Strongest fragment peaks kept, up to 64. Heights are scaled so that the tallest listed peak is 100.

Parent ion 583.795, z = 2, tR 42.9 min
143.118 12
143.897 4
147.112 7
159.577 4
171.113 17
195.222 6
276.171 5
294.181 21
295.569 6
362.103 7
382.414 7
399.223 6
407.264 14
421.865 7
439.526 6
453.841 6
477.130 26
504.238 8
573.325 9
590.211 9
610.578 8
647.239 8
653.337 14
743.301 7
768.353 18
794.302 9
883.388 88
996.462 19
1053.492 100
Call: LGIDDMDIFK, confident, 99%
Modifications: none; Intensity explained: 77%; Precursor neutral mass: 1165.575 Da; Termini: one end was not made by the enzyme; Stretches of unproven order: M6-D7
Peak assignments: a2 at 143.118; y1 at 147.112; b2 at 171.113; y2-H2O at 276.171; y2 at 294.181; int DDM at 362.103; b4 at 399.223; y3 at 407.264; int DDMD at 477.130; y5 at 653.337; y6 at 768.353; y7 at 883.388; y8 at 996.462; y9 at 1053.492

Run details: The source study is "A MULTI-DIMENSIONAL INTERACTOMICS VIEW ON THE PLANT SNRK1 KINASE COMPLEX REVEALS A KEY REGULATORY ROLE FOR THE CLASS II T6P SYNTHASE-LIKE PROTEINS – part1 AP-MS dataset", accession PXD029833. Sample: Arabidopsis thaliana. The digestion used trypsin.